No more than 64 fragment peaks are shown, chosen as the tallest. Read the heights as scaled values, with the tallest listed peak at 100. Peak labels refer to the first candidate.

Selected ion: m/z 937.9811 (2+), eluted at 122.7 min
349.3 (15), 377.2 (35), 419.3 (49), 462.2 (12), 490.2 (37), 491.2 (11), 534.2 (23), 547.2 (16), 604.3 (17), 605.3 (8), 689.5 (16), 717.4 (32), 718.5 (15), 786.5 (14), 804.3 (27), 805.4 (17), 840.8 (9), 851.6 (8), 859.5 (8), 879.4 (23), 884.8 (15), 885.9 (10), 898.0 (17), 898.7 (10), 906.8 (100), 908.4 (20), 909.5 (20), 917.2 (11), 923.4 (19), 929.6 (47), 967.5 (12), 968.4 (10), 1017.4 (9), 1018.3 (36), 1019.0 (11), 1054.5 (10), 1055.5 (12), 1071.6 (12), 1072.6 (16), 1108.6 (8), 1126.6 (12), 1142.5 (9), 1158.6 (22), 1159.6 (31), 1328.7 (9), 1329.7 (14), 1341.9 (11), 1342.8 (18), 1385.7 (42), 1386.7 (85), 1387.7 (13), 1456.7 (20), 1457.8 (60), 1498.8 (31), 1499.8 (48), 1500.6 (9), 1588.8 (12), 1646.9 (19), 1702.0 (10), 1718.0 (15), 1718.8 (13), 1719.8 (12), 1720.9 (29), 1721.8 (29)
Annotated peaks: 419.3 is y3; 534.2 is y4; 908.4 is y8; 1071.6 is y9; 1158.6 is y10; 1328.7 is y12; 1385.7 is y13; 1498.8 is y14; 377.2 is b1; 490.2 is b2; 547.2 is b3; 604.3 is b4; 717.4 is b5; 967.5 is b7; 1054.5 is b8; 1341.9 is b11; 1456.7 is b12; 786.5 is b6-H2O; 1108.6 is b9-NH3; 349.3 is a1; 462.2 is a2; 689.5 is a5; 804.3 is b6 or y7-NH3; 491.2 is b2 isotope; 605.3 is b4 isotope; 718.5 is b5 isotope
Proposed sequence: [TMT6plex]-FIGGLSYSASEDMIR
Match confidence: firm, 99%
Modifications: a TMT 6/10/11-plex tag on the N-terminus | Chemical formula: C80[13C]4H132N19[15N]O26S | Calculated monoisotopic mass: 1873.9447 Da | Mass error: +1.6 ppm | Cleavages seen: 10 of 14 | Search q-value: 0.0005 | Protein: Nucleolin S homeolog (PAPYR_8034, A0ABQ8UBH7) | Protein positions: 361-375 | Organism: Paratrimastix pyriformis | Precursor neutral mass: 1873.948 Da | Termini: one end was not made by the enzyme

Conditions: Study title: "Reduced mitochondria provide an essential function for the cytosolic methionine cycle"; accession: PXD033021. Sample source (organism): Paratrimastix pyriformis. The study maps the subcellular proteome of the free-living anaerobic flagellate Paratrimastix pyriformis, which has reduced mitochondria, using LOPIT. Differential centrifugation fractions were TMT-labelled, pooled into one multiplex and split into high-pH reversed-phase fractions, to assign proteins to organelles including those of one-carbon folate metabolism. Recorded for this sample: material: cells; tmt channels: differential centrifugation subcellular fractions (LOPIT). Proteins were subjected to digestion with trypsin. The spectra come from Orbitrap Fusion, and fragmentation was by CID. Fragments were measured at unit resolution, so match them within 0.5 m/z.